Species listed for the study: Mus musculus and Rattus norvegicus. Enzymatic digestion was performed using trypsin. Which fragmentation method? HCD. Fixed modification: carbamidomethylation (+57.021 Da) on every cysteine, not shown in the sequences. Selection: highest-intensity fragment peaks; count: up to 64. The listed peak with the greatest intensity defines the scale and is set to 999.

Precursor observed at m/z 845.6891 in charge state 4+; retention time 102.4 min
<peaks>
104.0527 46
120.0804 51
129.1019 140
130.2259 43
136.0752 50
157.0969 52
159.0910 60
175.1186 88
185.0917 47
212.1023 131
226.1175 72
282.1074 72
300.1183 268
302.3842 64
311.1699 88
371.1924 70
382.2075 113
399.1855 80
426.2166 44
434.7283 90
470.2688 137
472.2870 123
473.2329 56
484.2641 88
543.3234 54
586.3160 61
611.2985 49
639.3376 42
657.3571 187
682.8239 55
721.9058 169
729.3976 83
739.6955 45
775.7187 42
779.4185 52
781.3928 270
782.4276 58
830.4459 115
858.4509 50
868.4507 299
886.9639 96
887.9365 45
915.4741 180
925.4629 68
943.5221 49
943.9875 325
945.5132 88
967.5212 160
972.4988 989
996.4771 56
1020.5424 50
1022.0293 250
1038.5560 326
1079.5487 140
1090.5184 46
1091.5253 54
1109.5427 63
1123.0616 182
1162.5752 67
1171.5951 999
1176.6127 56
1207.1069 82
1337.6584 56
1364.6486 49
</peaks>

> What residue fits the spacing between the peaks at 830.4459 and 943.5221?
Gap of 113.0762 observed, consistent with residue mass 113.0841 for leucine or isoleucine (L/I).

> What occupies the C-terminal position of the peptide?
It is arginine (R).

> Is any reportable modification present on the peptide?
Yes: deamidation on N22.

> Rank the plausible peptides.
IKTDGAAPNVAPSDVGGGGGTN(+0.98)RELTITWAPLSR
Confidence: confident

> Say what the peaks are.
y23 2+ at 1171.5951; y19 2+ at 972.4988; b11 at 1038.5560; y18 2+ at 943.9875; b9 at 868.4507; y23 3+ at 781.3928; int. PSD at 300.1183; y20 2+ at 1022.0293; b7 at 657.3571; y22 2+ at 1123.0616; y17 2+ at 915.4741; y12 2+ at 721.9058; b10 at 967.5212; y21 2+ at 1079.5487; int. VG-CO at 129.1019; int. PN at 212.1023; y4 at 472.2870; y7 at 830.4459; int. APNV at 382.2075; y16 2+ at 886.9639; b9 2+ at 434.7283; y1 at 175.1186; b10 2+ at 484.2641; int. PNV at 311.1699; y6 at 729.3976; y24 2+ at 1207.1069; int. PSDV at 399.1855; int. PSD-H2O at 282.1074; y23-H2O 2+ at 1162.5752; b6 at 586.3160; immonium W at 159.0910; b14 at 1337.6584; y5 at 543.3234; y13 2+ at 779.4185; int. VG at 157.0969; b11-H2O at 1020.5424; y15 2+ at 858.4509; y8 at 943.5221; int. PS at 185.0917; b9-NH3 2+ at 426.2166; b7-H2O at 639.3376

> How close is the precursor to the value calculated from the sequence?
Theoretical m/z = 845.6865, thus error = +3.1 ppm.

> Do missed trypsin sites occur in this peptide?
2, on the C-terminal side of K2 and R23.